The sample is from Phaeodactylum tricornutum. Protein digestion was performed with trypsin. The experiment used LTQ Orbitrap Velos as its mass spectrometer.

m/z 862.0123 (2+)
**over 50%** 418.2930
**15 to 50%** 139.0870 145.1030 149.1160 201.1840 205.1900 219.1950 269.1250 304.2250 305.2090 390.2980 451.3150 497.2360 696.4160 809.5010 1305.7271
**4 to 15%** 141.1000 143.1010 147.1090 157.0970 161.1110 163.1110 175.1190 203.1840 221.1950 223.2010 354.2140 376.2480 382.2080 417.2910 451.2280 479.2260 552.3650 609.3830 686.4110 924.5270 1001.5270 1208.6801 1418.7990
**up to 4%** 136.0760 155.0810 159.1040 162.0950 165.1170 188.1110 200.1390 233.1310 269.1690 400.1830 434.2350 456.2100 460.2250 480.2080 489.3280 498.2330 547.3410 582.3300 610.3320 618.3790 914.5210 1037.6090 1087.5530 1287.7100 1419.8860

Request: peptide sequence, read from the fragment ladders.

The 2+ precursor at m/z 862.0123 corresponds to a neutral mass of 1722.010 Da.

y ions read from the C-terminal end; the starting point is water plus a proton (19.018):
y1 451.3150: +432.2972 = K(+304.21)
y2 552.3650: +101.0500 = T
y3 609.3830: +57.0180 = G
y4 696.4160: +87.0330 = S
y5 809.5010: +113.0850 = L/I
y6 924.5270: +115.0260 = D
y7 1037.6090: +113.0820 = L/I
y9 1208.6801: +171.0711 = tentatively G + N, order unknown
y10 1305.7271: +97.0470 = P
What is left from the last y ion to MH+: 417.29 = L/I with the terminal +304.21

Reading from the N-terminal end, the b series starts at a proton (1.007):
b1 418.2930: +417.2857 = L/I with the terminal +304.21
b? 686.4110: +268.1180 = tentatively H + M, order unknown
b? 914.5210: +228.1100 = tentatively D + L/I, or E + V, or M + P, order unknown

What the steps support is [+304.2054]-LP[171.0711 Da]LDLSGTK[+304.2054]; they leave the rest open. L stands for leucine or isoleucine, which have the same mass.

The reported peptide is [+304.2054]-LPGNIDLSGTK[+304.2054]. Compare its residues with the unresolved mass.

Gap 171.0711 -> GN (171.064)
Calculated mass 1722.014 Da; observed 1722.010 Da.

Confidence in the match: near certain, 99%
Fragment assignments: 269.1250: PGN internal; 305.2090: tag ion; 382.2080: PGNI internal; 390.2980: a1; 400.1830: GNID internal; 418.2930: b1; 451.3150: y1; 497.2360: PGNID internal; 552.3650: y2; 609.3830: y3; 686.4110: b4; 696.4160: y4; 809.5010: y5; 914.5210: b6; 924.5270: y6; 1037.6090: y7; 1208.6801: y9; 1287.7100: y10-H2O; 1305.7271: y10